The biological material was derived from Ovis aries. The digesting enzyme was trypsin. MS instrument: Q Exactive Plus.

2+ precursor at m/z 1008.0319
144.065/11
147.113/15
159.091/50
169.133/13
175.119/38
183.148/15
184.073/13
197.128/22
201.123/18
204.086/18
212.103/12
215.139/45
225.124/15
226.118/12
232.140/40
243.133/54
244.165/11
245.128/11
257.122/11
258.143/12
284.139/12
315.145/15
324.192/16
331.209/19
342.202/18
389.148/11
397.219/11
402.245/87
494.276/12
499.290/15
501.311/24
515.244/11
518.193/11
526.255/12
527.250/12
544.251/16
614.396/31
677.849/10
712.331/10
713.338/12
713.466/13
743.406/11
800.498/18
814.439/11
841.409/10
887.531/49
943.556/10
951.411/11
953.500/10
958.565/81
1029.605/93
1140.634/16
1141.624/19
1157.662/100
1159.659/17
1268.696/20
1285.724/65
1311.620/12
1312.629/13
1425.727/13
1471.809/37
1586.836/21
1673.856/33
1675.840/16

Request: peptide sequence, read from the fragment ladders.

Taking the precursor at m/z 1008.0319 with its charge of 2+, we get a neutral mass of 2014.049 Da.

y ions read from the C-terminal end; the starting point is water plus a proton (19.018):
y1 175.119: +156.101 = R
y2 232.140: +57.021 = G
y3 331.209: +99.069 = V
y4 402.245: +71.036 = A
y5 501.311: +99.066 = V
y6 614.396: +113.085 = L/I
y7 713.466: +99.070 = V
y8 800.498: +87.032 = S
y9 887.531: +87.033 = S
y10 958.565: +71.034 = A
y11 1029.605: +71.040 = A
y12 1157.662: +128.057 = Q
y13 1285.724: +128.062 = Q
y14 1471.809: +186.085 = W
y15 1586.836: +115.027 = D
y16 1673.856: +87.020 = S
The last y ion falls 341.20 short of MH+, which corresponds to a gap that this step does not resolve

For the b series, read from the N-terminus and start from a proton (1.007):
b2 243.133: +242.126 = perhaps E + L/I, or K + N (order unknown)
b3 342.202: +99.069 = V

That gives [gap 242.126]VSDWQQAASSVLVAVGR; these steps do not settle the rest. L is written for L/I.

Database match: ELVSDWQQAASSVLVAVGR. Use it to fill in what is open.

242.126 = EL (calculated 242.127)
Its calculated mass is 2014.048 Da, and the precursor gives 2014.049.

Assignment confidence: 99%
Peak annotations: 159.09 -> imm W | 175.12 -> y1 | 215.14 -> a2 | 225.12 -> b2-H2O | 232.14 -> y2 | 243.13 -> b2 | 257.12 -> int QQ | 315.15 -> int WQ | 324.19 -> b3-H2O | 331.21 -> y3 | 342.20 -> b3 | 389.15 -> int SDW | 402.25 -> y4 | 501.31 -> y5 | 526.26 -> b5-H2O | 614.40 -> y6 | 712.33 -> b6-H2O | 713.47 -> y7 | 800.50 -> y8 | 887.53 -> y9 | 958.57 -> y10 | 1029.61 -> y11 | 1140.63 -> y12-NH3 | 1157.66 -> y12 | 1268.70 -> y13-NH3 | 1285.72 -> y13 | 1471.81 -> y14 | 1586.84 -> y15 | 1673.86 -> y16